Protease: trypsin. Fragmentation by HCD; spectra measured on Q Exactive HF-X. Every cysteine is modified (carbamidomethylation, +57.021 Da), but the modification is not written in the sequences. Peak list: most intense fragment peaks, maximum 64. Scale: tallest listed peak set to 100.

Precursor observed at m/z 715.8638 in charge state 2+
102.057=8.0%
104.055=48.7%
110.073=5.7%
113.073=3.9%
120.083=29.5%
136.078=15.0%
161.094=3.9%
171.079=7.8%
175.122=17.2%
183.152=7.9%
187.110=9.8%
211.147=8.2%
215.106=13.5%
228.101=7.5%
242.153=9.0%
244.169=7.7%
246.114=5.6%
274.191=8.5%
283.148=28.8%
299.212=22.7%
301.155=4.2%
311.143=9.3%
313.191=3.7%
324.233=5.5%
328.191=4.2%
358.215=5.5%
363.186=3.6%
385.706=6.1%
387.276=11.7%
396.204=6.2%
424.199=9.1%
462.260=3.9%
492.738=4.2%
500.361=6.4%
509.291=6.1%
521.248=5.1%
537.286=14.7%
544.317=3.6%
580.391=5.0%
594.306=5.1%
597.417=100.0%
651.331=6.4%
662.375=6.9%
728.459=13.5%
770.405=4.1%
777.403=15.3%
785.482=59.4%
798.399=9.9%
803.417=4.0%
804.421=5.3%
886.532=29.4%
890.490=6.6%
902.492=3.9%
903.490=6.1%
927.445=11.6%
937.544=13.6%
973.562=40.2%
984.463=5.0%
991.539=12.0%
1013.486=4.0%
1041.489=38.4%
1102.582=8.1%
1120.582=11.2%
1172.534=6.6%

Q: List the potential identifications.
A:
* FYETIDTVVMGR: 0.99

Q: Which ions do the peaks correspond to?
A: 104.055 immonium M; 120.083 immonium F; 283.148 a2; 175.122 y1; 777.403 y7; 136.078 immonium Y; 991.539 y9; 1120.582 y10; 311.143 b2; 1102.582 y10-H2O; 102.057 immonium E; 662.375 y6; 890.490 y8; 462.260 y4; 363.186 y3
Likely co-fragmented peptide: DVLQAVQMSVNPK, 2+, precursor 714.89. Ions: 215.106 b2; 244.169 y2; 328.191 b3; 358.215 y3; 544.317 y5; 803.417 y7; 902.492 y8